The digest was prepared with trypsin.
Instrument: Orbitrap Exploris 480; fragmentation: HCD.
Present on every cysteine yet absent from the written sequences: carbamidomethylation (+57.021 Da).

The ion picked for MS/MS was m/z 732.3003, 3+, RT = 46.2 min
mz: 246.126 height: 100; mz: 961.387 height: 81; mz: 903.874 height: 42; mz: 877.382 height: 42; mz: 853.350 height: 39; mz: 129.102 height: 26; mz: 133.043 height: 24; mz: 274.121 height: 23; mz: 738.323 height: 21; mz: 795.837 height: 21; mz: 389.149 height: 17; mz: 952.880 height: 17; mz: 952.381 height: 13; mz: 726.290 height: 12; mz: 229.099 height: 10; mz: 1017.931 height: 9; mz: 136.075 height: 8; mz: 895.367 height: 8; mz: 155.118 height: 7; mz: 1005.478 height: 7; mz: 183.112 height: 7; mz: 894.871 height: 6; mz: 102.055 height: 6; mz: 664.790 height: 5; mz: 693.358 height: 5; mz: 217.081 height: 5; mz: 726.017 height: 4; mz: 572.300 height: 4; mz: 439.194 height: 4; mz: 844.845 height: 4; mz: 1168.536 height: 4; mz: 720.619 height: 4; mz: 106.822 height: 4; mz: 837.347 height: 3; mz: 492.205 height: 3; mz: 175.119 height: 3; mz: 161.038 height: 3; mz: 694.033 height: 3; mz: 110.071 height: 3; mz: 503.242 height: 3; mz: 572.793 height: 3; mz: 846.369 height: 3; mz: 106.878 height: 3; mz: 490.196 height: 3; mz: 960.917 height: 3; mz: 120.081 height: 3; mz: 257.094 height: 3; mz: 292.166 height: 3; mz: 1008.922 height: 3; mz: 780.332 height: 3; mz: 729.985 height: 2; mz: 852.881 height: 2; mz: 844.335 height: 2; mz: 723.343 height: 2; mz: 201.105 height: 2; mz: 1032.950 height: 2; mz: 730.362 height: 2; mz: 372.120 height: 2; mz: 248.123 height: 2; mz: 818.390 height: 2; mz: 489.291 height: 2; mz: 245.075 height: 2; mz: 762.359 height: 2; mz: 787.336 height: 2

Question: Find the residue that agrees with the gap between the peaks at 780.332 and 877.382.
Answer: Subtraction gives 97.050, which matches the residue mass of proline (P) (97.053).

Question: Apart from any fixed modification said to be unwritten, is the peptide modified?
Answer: Yes (deamidation on N5).

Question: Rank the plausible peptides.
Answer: CLDTN(+0.98)DFCYKPCKSRDD [near certain, 99%]

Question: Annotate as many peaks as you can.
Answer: 492.205 (y4) | 780.332 (y6) | 877.382 (y7) | 439.194 (y7++) | 1005.478 (y8) | 503.242 (y8++) | 1168.536 (y9) | 664.790 (y10++) | 738.323 (y11++) | 795.837 (y12++) | 853.350 (y13++) | 903.874 (y14++) | 961.387 (y15++) | 1017.931 (y16++) | 274.121 (b2) | 389.149 (b3) | 490.196 (b4) | 844.845 (y13-NH3++) | 894.871 (y14-H2O++) | 895.367 (y14-NH3++) | 952.381 (y15-H2O++) | 952.880 (y15-NH3++) | 1008.922 (y16-H2O++) | 133.043 (a1) | 246.126 (a2) | 726.290 (parent-H2O+++) | 217.081 (int(DT)) | 292.166 (int(YK)) | 120.081 (imm F) | 136.075 (imm Y)

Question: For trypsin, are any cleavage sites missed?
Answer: 2: after K13 and R15.

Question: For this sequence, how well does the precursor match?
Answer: The calculated m/z is 732.2995, so the error is +1.2 ppm.